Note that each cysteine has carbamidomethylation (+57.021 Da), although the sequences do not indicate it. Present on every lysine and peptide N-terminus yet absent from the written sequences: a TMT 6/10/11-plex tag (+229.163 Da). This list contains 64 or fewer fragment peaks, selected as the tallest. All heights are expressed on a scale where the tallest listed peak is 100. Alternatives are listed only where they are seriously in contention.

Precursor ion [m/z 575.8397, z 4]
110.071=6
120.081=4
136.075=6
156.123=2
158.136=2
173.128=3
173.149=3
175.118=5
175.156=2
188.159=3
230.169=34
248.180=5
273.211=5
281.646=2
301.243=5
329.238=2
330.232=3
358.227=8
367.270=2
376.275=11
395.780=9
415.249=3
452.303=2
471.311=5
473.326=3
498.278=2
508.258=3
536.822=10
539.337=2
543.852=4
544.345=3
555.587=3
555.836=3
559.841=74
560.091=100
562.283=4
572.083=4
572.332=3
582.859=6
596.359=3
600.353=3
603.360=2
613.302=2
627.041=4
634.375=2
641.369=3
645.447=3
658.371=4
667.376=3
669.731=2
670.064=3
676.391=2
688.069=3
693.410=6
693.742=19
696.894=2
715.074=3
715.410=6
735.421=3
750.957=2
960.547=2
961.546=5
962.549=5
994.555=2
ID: QLEKDFNSM[+15.9949]KK
Probability: 0.90
Precursor mass error: -3.7 ppm | Matched intensity: 58% | Bond coverage: 7 of 10 | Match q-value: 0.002 | Precursor neutral mass: 2299.330 Da
What each peak is:
110.071=6 = ?
120.081=4 = imm. F
136.075=6 = ?
156.123=2 = ?
158.136=2 = ?
173.128=3 = ?
173.149=3 = ?
175.118=5 = ?
175.156=2 = ?
188.159=3 = ?
230.169=34 = cleaved tag
248.180=5 = ?
273.211=5 = ?
281.646=2 = ?
301.243=5 = ?
329.238=2 = ?
330.232=3 = a1
358.227=8 = b1
367.270=2 = y2^2
376.275=11 = y1
395.780=9 = ?
415.249=3 = ?
452.303=2 = ?
471.311=5 = b2
473.326=3 = ?
498.278=2 = ?
508.258=3 = ?
536.822=10 = b5^2
539.337=2 = ?
543.852=4 = ?
544.345=3 = ?
555.587=3 = ?
555.836=3 = ?
559.841=74 = parent-CH4SO^4
560.091=100 = parent-CH4SO^4 isotope
562.283=4 = ?
572.083=4 = ?
572.332=3 = ?
582.859=6 = ?
596.359=3 = ?
600.353=3 = b3
603.360=2 = ?
613.302=2 = ?
627.041=4 = ?
634.375=2 = ?
641.369=3 = ?
645.447=3 = ?
658.371=4 = b7-H2O^2
667.376=3 = b7^2
669.731=2 = ?
670.064=3 = ?
676.391=2 = ?
688.069=3 = ?
693.410=6 = ?
693.742=19 = ?
696.894=2 = ?
715.074=3 = ?
715.410=6 = ?
735.421=3 = ?
750.957=2 = ?
960.547=2 = ?
961.546=5 = ?
962.549=5 = ?
994.555=2 = ?

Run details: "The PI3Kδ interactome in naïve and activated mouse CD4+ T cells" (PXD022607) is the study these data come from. The sample was sourced from Mus musculus. Sample details: material: CD4+ T cell blasts; extract: streptavidin affinity purification; mixed: p110δ-AviTag vs control pull-down, unstimulated vs TCR-stimulated. Protein cleavage by trypsin. Fragmentation was carried out by HCD, with Q Exactive Plus as the instrument.